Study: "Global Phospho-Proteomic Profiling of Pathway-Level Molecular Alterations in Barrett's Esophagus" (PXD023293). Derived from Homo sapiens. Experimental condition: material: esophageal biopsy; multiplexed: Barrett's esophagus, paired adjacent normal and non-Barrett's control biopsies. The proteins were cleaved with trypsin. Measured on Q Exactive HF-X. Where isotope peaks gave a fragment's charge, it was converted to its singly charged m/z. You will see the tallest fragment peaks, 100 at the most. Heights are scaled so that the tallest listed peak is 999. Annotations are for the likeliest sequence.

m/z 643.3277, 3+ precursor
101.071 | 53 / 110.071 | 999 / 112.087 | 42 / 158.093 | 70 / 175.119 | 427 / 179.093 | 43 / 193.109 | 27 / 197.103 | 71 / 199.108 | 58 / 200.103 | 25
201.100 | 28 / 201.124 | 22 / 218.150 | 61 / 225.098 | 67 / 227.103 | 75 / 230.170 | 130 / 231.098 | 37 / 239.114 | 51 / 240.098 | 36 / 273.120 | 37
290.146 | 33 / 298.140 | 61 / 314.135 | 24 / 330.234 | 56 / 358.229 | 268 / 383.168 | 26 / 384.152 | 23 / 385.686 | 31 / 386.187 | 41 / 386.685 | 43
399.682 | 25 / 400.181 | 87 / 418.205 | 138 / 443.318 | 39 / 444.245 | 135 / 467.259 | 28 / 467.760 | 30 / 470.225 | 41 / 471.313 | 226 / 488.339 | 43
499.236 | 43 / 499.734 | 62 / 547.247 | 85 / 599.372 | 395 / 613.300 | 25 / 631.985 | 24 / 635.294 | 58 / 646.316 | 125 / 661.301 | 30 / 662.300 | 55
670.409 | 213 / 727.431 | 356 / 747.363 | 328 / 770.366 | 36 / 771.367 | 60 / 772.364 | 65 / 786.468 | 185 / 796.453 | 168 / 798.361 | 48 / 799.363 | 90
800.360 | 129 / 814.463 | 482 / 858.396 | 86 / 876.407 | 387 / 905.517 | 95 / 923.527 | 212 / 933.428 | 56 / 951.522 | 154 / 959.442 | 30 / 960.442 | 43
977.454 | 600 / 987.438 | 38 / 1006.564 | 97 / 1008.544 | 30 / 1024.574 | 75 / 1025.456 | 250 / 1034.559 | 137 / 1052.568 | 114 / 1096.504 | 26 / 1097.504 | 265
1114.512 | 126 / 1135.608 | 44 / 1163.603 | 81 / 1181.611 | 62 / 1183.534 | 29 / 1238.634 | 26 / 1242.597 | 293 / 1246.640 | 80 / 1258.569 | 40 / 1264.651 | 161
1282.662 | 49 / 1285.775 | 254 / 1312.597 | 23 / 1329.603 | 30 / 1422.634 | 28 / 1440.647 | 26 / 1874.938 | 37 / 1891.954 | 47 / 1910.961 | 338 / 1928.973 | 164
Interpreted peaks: y1+ (175.119); y2+ (290.146); y3+ (418.205); y4+ (547.247); y5+ (646.316); y6+ (747.363); y7+ (876.407); y8+ (977.454); y9+ (1114.512); y11+ (1258.569); y12+ (1329.603); b1+ (358.229); b2+ (471.313); b3+ (599.372); b4+ (670.409); b5+ (727.431); b6+ (814.463); b7+ (951.522); b8+ (1052.568); b9+ (1181.611); b10+ (1282.662); y1-NH3+ (158.093); y2-NH3+ (273.120); y7-H2O+ (858.396); y8-H2O+ (959.442); y9-H2O+ (1096.504); y10-H2O+ (1183.534); y13-NH3+ (1440.647); b6-H2O+ (796.453); b7-H2O++ (467.259); b8-H2O+ (1034.559); b9-H2O+ (1163.603); b10-H2O+ (1264.651); a1+ (330.234); a2+ (443.318); a6+ (786.468); a7+ (923.527); a8+ (1024.574); int(SH-CO) (197.103); int(QA) (200.103); int(TV) (201.124); int(SH) (225.098); int(TE) (231.098); int(HT) (239.114); int(GSHT) (383.168); imm(Q) (101.071); imm(H) (110.071); imm(R-NH3) (112.087); intact tag (230.170); b7-H2O++ isotope (467.760)
Candidate: (+229.16)-QIQAGSHTETVEQDR
Conf.: 99%
Other contenders: none
Molecular formula: C76[13C]4H131N24[15N]O30; Calculated monoisotopic mass: 1926.9598 Da; Error: +0.8 ppm; Source protein: Cornulin (CRNN, Q9UBG3); Residues: 348-362; Species: Homo sapiens; Residues whose order the peaks leave open: none